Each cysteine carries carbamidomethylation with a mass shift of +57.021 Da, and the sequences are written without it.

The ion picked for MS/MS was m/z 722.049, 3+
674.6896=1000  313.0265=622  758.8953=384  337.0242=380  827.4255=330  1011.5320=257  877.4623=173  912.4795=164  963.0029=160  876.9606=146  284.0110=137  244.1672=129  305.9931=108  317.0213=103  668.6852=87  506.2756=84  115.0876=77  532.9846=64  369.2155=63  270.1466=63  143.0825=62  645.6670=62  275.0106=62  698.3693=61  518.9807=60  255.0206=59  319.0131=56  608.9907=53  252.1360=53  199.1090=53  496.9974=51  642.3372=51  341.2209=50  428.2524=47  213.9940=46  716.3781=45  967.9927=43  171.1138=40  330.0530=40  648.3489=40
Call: AAPTAVHPVRDYAAQTSPSPK - 90%
Mods: none
Elemental formula: C95H150N28O30
Monoisotopic mass: 2163.1073 Da
Share of listed intensity explained: 61%
From protein: ATP synthase F(1) complex subunit beta, mitochondrial (ATP5F1B, P06576)
Position in protein: 35-55
Peak annotations:
115.0876  a2
143.0825  b2
244.1672  y2
252.1360  int APT-H2O
270.1466  int APT
369.2155  int PTAV
428.2524  y4
506.2756  int PTAVH
642.3372  y18^3
648.3489  b7
674.6896  y19^3
698.3693  y20^3
716.3781  prec-NH3^3
758.8953  y14^2
827.4255  y15^2
876.9606  y16^2
877.4623  y16^2 isotope
912.4795  y17^2
963.0029  y18^2
1011.5320  y19^2

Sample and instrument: The sample comes from Homo sapiens. The enzyme used for digestion was trypsin. The fragmentation method was HCD.